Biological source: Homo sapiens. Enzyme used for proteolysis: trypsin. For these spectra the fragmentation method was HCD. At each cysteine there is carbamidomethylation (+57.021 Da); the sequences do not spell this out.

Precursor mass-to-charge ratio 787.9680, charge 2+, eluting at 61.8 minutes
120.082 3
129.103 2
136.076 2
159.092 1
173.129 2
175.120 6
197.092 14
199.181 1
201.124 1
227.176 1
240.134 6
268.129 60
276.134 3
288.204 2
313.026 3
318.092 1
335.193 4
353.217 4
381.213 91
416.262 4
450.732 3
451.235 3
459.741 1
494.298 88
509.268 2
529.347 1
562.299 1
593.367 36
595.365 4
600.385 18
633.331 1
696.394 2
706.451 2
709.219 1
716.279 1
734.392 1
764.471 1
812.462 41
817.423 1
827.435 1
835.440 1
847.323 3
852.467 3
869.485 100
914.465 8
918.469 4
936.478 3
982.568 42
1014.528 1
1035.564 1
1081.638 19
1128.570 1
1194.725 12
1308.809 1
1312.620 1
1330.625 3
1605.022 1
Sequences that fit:
  (ac)-GPALLVLGPDAIQLR	confident, 99%
Molecular formula: C72H123N19O20
Error: +1.4 ppm
Share of listed intensity explained: 87%
Precursor neutral mass: 1573.921 Da
Explained peaks:
175.120	y1
197.092	b2
199.181	internal-LL-CO
227.176	internal-LL
240.134	a3
268.129	b3
288.204	y2
353.217	a4
381.213	b4
416.262	y3
494.298	b5
529.347	y4
593.367	b6
600.385	y5
706.451	b7
812.462	y7
869.485	y8
982.568	y9
1081.638	y10
1194.725	y11